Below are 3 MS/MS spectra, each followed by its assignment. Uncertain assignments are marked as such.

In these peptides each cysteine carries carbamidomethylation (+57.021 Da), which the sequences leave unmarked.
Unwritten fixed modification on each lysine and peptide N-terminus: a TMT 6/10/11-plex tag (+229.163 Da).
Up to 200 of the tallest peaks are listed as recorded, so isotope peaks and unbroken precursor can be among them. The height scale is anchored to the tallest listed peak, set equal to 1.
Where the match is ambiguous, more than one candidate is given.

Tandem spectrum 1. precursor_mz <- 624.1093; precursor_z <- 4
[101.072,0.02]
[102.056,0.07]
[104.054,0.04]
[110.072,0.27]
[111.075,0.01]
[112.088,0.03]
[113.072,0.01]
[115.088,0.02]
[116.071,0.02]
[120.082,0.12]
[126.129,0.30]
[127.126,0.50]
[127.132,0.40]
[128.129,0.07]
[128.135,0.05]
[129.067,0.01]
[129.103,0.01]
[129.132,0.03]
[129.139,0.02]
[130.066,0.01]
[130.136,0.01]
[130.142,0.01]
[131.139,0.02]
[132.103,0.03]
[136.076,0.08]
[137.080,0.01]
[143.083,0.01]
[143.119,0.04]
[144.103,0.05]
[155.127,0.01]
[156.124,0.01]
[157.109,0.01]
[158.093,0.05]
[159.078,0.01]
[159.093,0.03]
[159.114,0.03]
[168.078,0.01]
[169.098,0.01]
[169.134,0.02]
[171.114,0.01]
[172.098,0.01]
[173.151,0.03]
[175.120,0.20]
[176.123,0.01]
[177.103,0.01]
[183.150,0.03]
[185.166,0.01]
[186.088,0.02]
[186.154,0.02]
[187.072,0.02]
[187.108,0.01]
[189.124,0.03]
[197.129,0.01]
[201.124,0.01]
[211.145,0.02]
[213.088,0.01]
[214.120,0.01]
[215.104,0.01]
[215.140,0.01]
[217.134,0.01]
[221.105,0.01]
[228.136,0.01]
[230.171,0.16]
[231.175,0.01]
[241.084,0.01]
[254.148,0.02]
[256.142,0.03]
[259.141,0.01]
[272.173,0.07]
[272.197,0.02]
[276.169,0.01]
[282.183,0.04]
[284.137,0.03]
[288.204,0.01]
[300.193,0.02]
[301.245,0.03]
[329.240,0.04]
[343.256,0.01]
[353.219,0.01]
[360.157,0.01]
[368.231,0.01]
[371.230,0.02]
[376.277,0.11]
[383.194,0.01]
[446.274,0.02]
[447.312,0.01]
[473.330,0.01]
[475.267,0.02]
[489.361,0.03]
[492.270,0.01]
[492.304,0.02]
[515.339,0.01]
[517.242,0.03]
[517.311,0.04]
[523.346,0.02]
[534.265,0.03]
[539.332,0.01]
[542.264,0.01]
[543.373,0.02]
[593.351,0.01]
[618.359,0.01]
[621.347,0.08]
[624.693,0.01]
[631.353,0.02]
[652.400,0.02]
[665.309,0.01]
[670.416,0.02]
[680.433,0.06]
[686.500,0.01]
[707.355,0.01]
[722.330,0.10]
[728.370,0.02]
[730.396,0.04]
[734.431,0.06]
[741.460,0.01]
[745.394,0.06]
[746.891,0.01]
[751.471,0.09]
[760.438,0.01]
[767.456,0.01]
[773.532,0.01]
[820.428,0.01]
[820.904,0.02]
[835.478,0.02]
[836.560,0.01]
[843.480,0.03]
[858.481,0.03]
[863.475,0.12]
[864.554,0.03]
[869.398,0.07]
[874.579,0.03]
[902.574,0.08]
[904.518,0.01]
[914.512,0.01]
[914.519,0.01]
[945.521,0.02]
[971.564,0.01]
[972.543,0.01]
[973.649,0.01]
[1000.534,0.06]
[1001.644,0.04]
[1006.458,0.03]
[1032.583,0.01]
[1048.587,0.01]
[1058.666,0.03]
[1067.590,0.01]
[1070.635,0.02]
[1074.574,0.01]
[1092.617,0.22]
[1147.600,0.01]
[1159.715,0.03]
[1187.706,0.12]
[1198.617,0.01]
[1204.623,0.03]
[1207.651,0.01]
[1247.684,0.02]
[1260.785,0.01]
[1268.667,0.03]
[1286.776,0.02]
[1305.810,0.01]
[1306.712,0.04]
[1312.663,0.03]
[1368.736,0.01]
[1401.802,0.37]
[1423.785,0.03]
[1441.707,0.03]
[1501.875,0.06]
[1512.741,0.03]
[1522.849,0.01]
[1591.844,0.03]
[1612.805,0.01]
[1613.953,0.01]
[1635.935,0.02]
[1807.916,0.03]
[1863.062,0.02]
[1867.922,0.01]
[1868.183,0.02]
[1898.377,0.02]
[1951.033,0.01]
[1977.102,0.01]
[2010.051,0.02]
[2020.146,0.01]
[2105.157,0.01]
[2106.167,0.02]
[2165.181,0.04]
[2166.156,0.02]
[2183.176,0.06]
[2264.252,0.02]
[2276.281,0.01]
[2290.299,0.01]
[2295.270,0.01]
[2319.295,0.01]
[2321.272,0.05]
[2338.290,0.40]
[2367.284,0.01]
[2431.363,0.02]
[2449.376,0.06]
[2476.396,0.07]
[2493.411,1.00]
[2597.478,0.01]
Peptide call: VKSEVGEVDVLINNAGITR with a sodium ion in place of a proton (+21.982 Da); the site is not settled
Certainty: 90%
Peaks accounted for:
102.06,Imm-E
112.09,Imm-R-NH3
126.13,reporter ion
127.13,reporter ion
127.13,reporter ion
128.13,reporter ion
128.14,reporter ion
129.13,reporter ion
129.14,reporter ion
130.14,reporter ion
130.14,reporter ion
131.14,reporter ion
157.11,y1-H2O
158.09,y1-NH3
175.12,y1
176.12,y1 13C
230.17,intact tag
231.18,intact tag 13C
259.14,y2-NH3
276.17,y2
301.25,a1
329.24,b1
446.27,y4
517.31,y5
631.35,y6
686.50,b2
728.37,y7-NH3
745.39,y7
746.89,y14++
773.53,b3
858.48,y8
874.58,a4
902.57,b4
971.56,y9
973.65,a5
1001.64,b5
1058.67,b6
1070.64,y10
1074.57,y18-NH3++
1159.72,a7
1187.71,b7
1207.65,y11
1286.78,b8
1306.71,y12
1423.79,b9
1522.85,b10
1591.84,y15
1635.94,b11
1807.92,y17
1863.06,b13
1977.10,b14
2105.16,b16
2106.17,b16 13C
2165.18,y18
2319.30,b18
2493.41,prec

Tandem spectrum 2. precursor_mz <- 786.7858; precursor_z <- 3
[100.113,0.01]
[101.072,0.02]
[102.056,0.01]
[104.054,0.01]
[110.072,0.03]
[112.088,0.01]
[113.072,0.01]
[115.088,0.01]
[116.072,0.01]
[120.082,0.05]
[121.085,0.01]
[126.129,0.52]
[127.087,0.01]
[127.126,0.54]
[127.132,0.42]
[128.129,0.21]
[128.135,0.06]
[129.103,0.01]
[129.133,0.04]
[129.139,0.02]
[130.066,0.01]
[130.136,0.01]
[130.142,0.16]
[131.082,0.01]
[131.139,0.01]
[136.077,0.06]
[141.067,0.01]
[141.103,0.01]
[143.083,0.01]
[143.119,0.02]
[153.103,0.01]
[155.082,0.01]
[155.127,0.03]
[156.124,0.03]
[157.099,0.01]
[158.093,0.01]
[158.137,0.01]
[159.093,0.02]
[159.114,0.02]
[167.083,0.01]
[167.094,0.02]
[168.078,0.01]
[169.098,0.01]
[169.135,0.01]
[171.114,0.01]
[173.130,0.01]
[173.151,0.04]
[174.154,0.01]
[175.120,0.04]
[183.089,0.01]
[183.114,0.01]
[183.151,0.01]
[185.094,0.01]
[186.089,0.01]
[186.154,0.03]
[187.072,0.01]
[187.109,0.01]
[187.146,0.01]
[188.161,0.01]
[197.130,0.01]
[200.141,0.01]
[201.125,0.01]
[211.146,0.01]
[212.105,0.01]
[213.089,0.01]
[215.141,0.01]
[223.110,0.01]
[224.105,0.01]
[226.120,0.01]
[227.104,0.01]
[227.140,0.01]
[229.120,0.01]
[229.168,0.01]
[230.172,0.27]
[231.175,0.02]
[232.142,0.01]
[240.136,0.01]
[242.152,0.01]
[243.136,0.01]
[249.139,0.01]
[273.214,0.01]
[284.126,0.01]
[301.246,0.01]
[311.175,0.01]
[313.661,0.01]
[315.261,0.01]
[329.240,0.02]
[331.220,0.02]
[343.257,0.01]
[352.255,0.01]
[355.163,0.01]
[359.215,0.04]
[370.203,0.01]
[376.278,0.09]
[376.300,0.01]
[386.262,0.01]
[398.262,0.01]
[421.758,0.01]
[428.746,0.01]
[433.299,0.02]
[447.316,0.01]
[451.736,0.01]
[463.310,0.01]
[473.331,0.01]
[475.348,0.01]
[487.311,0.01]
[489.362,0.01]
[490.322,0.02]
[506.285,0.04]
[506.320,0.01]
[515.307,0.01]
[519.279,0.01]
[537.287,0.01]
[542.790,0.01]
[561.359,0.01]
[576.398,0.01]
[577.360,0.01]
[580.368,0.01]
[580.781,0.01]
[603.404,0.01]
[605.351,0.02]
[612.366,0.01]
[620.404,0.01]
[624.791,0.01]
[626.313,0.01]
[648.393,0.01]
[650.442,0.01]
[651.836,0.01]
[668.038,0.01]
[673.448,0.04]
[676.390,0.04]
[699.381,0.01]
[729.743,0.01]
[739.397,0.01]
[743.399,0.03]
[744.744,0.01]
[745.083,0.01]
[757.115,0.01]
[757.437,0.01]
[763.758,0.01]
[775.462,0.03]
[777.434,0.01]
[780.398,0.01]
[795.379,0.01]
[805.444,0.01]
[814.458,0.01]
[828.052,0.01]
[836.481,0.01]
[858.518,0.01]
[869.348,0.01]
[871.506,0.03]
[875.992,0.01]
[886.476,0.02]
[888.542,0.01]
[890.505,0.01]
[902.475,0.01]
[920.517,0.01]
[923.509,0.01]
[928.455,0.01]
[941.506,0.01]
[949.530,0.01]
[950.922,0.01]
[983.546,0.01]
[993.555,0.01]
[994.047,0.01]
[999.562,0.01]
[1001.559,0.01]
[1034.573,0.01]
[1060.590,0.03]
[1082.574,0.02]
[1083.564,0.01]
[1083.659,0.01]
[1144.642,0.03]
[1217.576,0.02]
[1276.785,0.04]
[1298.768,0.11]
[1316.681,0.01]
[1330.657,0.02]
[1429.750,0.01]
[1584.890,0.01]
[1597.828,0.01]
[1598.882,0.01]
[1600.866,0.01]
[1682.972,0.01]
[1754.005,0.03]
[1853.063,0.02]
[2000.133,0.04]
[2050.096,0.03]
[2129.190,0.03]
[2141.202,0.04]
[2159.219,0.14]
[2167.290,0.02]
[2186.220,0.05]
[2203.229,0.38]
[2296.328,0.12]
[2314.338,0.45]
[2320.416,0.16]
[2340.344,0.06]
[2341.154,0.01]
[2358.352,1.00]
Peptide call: EFVAVLGDKPNQFGK, carrying a sodium ion in place of a proton (+21.982 Da) at an undetermined site
Certainty: 40%
Peaks accounted for:
101.07,Imm-Q
102.06,Imm-E
120.08,Imm-F
121.09,Imm-F 13C
126.13,reporter ion
127.13,reporter ion
127.13,reporter ion
128.13,reporter ion
128.14,reporter ion
129.13,reporter ion
129.14,reporter ion
130.14,reporter ion
130.14,reporter ion
131.14,reporter ion
230.17,intact tag
231.18,intact tag 13C
331.22,a1
359.22,b1
376.28,y1
433.30,y2
506.29,b2
577.36,a3
580.37,y3
605.35,b3
648.39,a4
676.39,b4
775.46,b5
805.44,y5-NH3
888.54,b6
1082.57,b8
1276.79,y7
1682.97,y11
1754.01,y12
1853.06,y13
2000.13,y14
2358.35,prec

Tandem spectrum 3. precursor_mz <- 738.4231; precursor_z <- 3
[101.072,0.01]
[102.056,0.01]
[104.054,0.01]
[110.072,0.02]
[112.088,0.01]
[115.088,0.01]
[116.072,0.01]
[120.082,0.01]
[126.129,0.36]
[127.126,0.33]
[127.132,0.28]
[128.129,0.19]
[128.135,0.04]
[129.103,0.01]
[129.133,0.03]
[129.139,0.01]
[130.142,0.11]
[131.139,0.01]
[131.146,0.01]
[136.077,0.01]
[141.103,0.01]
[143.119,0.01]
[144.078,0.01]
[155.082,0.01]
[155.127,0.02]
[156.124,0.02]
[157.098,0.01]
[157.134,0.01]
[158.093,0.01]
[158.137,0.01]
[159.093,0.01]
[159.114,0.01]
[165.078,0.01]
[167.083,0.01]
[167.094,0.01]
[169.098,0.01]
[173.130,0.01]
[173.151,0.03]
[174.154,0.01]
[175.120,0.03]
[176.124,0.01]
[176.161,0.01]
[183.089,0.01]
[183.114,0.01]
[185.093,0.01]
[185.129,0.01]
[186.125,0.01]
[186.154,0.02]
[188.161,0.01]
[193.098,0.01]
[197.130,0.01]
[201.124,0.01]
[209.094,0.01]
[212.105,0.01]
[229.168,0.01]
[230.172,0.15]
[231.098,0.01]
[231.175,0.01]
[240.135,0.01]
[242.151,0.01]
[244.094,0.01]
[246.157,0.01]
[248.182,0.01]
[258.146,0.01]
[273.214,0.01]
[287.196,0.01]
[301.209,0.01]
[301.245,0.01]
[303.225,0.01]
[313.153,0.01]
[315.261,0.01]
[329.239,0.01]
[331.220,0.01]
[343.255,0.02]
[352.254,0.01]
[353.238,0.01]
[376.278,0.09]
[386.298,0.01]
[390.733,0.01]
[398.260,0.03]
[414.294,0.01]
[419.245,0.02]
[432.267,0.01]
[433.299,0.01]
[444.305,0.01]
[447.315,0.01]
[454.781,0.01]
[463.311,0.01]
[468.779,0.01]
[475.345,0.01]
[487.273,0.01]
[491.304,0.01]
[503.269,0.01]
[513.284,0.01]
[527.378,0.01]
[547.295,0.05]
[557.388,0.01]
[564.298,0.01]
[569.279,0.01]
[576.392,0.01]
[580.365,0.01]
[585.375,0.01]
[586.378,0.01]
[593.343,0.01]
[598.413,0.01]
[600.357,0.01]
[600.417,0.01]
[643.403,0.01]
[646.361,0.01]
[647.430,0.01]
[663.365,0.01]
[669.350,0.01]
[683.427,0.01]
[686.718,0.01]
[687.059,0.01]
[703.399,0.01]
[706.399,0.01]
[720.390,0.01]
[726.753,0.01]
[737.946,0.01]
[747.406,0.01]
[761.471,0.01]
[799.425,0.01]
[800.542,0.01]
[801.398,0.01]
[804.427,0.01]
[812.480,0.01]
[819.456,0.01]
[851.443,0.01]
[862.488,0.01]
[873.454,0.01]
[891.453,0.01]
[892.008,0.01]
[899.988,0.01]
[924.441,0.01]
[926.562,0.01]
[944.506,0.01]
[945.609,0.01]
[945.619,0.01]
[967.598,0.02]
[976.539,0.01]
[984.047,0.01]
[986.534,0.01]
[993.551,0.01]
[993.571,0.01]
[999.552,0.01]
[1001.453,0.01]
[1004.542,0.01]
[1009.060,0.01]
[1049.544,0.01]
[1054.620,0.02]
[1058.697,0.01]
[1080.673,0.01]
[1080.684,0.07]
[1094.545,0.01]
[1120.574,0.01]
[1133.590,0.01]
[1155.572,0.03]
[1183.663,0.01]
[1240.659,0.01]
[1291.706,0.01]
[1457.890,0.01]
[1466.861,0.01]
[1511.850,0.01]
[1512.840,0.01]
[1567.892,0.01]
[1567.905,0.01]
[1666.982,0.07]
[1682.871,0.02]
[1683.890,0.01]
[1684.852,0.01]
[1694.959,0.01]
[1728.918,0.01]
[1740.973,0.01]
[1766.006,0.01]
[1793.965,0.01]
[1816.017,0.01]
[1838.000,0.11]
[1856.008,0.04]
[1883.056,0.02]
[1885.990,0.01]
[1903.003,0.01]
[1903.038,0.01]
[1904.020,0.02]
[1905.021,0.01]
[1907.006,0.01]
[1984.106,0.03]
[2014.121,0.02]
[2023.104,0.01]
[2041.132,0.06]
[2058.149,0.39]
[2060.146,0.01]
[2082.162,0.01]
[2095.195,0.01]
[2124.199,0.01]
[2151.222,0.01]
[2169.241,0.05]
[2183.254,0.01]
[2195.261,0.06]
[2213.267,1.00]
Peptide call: TTDVTGSIELPKDK with a sodium ion in place of a proton (+21.982 Da) (unlocalised)
Certainty: 40%
Peaks accounted for:
126.13,reporter ion
127.13,reporter ion
127.13,reporter ion
128.13,reporter ion
128.14,reporter ion
129.13,reporter ion
129.14,reporter ion
130.14,reporter ion
131.14,reporter ion
131.15,reporter ion
230.17,intact tag
231.18,intact tag 13C
246.16,y2++
303.23,a1
331.22,b1
376.28,y1
432.27,b2
491.30,y2
547.30,b3
646.36,b4
747.41,b5
804.43,b6
873.45,b7-H2O
945.62,y4
986.53,b8-H2O
1004.54,b8
1058.70,y5
1155.57,b9
1466.86,y9
1567.91,y10
1666.98,y11
1838.00,b13
1883.06,y13
2213.27,prec

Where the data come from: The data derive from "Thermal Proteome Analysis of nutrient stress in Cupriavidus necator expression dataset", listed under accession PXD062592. The biological source of the sample is Cupriavidus necator H16. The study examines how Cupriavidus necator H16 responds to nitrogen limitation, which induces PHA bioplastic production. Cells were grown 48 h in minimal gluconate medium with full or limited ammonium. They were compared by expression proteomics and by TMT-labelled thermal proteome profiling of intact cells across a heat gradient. Protease for the digest: trypsin. Measurements were performed with Q Exactive as the instrument. The software merged each recognised isotope cluster into one peak at charge 1.